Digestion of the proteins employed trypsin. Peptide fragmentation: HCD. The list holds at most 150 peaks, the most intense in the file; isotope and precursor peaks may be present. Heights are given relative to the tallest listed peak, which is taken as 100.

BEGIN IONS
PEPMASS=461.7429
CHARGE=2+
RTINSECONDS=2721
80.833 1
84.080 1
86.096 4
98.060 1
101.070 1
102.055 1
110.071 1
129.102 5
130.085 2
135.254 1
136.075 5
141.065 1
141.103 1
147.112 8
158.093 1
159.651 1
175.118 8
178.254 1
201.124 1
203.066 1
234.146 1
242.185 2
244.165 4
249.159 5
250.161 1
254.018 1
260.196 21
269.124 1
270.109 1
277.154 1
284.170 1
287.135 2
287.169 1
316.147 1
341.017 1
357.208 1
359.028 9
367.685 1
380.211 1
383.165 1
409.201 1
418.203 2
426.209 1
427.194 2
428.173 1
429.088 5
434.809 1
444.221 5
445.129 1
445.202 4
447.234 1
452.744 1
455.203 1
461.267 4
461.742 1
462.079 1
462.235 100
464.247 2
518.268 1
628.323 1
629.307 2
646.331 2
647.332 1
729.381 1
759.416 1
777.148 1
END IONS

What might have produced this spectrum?
YIQAYHK
Probability correct: 99%
Other contenders: none in contention

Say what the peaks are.
147.112 y_1, 284.170 y_2, 447.234 y_3, 518.268 y_4, 646.331 y_5, 759.416 y_6, 380.211 y_6(2+), 277.154 b_2, 129.102 y_1-H2O, 130.085 y_1-NH3, 629.307 y_5-NH3, 249.159 a_2, 452.744 prec-H2O(2+), 461.742 prec(2+), 84.080 K-NH3 immonium, 86.096 L/I immonium, 101.070 Q immonium, 110.071 H immonium, 136.075 Y immonium, 250.161 a_2 isotope, 647.332 y_5 isotope

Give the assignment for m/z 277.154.
The m/z 277.154 peak is b_2, meaning the first 2 residues (YI), charge 1+.

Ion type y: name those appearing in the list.
y1, y2, y3, y4, y5 and y6.

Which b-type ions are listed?
b2.